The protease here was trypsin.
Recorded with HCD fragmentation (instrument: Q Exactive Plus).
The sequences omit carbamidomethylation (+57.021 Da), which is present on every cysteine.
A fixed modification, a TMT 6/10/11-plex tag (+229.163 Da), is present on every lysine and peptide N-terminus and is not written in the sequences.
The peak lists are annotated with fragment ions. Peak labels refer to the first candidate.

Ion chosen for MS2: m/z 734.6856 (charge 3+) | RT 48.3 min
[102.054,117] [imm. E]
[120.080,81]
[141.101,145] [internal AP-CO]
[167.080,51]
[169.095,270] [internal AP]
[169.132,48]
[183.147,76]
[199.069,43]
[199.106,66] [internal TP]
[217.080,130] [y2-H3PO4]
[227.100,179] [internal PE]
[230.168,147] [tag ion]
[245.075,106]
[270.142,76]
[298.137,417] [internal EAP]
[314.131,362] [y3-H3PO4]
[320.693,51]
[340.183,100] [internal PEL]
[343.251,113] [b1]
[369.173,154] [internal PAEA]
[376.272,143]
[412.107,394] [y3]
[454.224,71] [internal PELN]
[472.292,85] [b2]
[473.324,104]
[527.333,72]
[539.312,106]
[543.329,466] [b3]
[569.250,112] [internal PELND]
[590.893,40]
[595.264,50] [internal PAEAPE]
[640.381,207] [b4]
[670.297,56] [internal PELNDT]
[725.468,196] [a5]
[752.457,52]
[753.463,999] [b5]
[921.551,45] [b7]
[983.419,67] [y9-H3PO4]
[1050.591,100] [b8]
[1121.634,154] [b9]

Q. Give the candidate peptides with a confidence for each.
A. LEAPIPAEAPELNDTPS[+79.9663]E [99%]

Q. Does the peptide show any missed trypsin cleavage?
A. Missed cleavages: none.